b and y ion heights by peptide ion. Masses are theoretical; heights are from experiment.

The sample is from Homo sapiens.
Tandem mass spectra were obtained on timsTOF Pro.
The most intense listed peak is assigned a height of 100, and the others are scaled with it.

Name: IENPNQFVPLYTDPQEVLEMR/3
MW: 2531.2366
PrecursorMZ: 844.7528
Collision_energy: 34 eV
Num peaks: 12
306.159 48 y2
388.702 45 y6(2+)
501.258 48 y8(2+)
548.286 48 y4
558.771 100 y9(2+)
568.273 41 b5
696.331 34 b6
776.397 56 y6
795.895 76 y13(2+)
942.468 39 b8
1001.508 60 y8
1217.583 7 y10

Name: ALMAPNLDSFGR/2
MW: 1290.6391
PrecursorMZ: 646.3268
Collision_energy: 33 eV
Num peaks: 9
316.169 36 b3
387.206 50 b4
466.241 40 y4
581.268 100 y5
694.352 16 y6
808.395 62 y7
905.448 51 y8
913.445 46 b9
976.485 28 y9

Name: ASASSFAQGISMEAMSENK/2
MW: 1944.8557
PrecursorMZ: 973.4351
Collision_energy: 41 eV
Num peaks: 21
317.146 53 b4
390.198 34 y3
404.178 60 b5
477.230 71 y4
551.246 79 b6
608.271 45 y5
622.283 44 b7
679.308 100 y6
750.342 66 b8
807.363 45 b9
808.351 46 y7
920.447 8 b10
939.391 83 y8
1007.479 71 b11
1026.423 77 y9
1139.507 41 y10
1196.529 40 y11
1267.562 39 b13
1324.587 72 y12
1338.599 55 b14
1395.624 24 y13

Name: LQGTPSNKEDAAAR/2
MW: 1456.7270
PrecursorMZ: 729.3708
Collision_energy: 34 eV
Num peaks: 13
299.171 45 b3
388.230 100 y4
400.219 23 b4
503.257 34 y5
632.300 15 y6
698.347 47 b7
760.395 78 y7
826.442 25 b8
961.470 34 y9
1058.522 35 y10
1070.511 28 b10
1159.570 37 y11
1216.592 32 y12

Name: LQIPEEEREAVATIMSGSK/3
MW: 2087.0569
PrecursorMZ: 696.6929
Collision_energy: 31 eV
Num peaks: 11
242.150 76 b2
255.123 25 y5(2+)
291.166 70 y3
355.234 56 b3
378.198 50 y4
622.323 48 y6
754.375 58 y14(2+)
794.408 46 y8
867.422 100 y16(2+)
923.964 40 y17(2+)
987.994 91 y18(2+)

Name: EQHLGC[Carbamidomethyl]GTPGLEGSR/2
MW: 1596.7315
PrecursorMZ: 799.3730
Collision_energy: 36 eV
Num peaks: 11
395.167 100 b3
448.215 42 y4
508.251 74 b4
565.273 60 b5
715.373 55 y7
725.304 14 b6
816.421 18 y8
873.442 37 y9
883.373 29 b8
1090.495 6 y11
1203.579 39 y12

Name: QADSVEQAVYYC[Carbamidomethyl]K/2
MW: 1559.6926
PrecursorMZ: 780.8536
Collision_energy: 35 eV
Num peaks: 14
307.143 57 y2
315.130 44 b3
470.207 60 y3
501.230 34 b5
630.273 68 b6
633.270 100 y4
732.339 37 y5
803.376 30 y6
829.369 30 b8
928.437 30 b9
931.434 39 y7
1060.477 31 y8
1246.577 52 y10
1361.604 38 y11

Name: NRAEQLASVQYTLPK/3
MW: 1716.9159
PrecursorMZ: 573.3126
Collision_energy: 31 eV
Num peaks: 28
244.166 29 y2
271.151 20 b2
300.148 42 b5(2+)
311.184 45 y5(2+)
342.188 45 b3
356.690 35 b6(2+)
357.250 38 y3
392.209 58 b7(2+)
458.297 37 y4
468.263 32 y8(2+)
471.231 55 b4
503.782 35 y9(2+)
560.324 36 y10(2+)
599.290 100 b5
621.361 28 y5
630.820 62 b11(2+)
681.344 24 b12(2+)
712.374 79 b6
724.393 40 y13(2+)
749.419 35 y6
783.411 43 b7
786.412 17 b14(2+)
848.488 19 y7
870.443 4 b8
935.520 33 y8
969.511 23 b9
1006.557 11 y9
1097.570 22 b10